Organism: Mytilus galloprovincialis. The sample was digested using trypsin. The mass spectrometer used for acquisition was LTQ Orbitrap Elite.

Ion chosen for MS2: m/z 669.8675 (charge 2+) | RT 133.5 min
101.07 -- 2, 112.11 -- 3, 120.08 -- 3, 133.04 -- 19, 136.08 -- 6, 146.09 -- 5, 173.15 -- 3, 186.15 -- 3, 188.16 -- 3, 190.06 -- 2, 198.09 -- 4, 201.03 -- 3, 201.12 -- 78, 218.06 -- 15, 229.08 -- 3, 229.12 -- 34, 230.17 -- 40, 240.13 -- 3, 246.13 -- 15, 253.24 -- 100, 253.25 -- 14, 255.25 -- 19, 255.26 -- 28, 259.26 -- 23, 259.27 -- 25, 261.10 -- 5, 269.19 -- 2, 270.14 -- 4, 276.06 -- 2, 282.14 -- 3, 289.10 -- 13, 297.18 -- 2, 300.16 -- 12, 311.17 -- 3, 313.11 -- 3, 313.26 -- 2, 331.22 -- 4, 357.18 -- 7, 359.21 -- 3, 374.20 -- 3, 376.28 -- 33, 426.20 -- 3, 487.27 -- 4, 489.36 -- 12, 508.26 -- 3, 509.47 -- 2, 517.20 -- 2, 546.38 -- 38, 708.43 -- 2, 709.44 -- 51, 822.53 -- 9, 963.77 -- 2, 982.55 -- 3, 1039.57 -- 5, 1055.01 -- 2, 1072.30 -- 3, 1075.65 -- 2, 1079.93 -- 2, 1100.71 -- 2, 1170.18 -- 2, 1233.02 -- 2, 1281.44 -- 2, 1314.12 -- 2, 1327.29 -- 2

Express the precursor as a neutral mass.
Multiplying (m/z − 1.00728) by 2 gives a neutral mass of 1337.720 Da.

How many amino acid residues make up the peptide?
Residues: 10.

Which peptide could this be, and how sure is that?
{"DLAGC[Carbamidomethyl]IYGLK[TMT6plex]": 0.99}

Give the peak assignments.
376.28 y1; 489.36 y2; 546.38 y3; 709.44 y4; 822.53 y5; 982.55 y6; 1039.57 y7; 229.12 b2; 300.16 b3; 357.18 b4; 517.20 b5; 282.14 b3-H2O; 201.12 a2; 190.06 int(GC[Carbamidomethyl]-CO); 218.06 int(GC[Carbamidomethyl]); 289.10 int(AGC[Carbamidomethyl]); 133.04 Imm-C(cam); 136.08 Imm-Y; 230.17 whole tag

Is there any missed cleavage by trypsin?
There are none.

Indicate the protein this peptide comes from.
Isocitrate dehydrogenase [NADP] (I1VYX6), residues 412 to 421 (other genes whose proteins hold it: 3).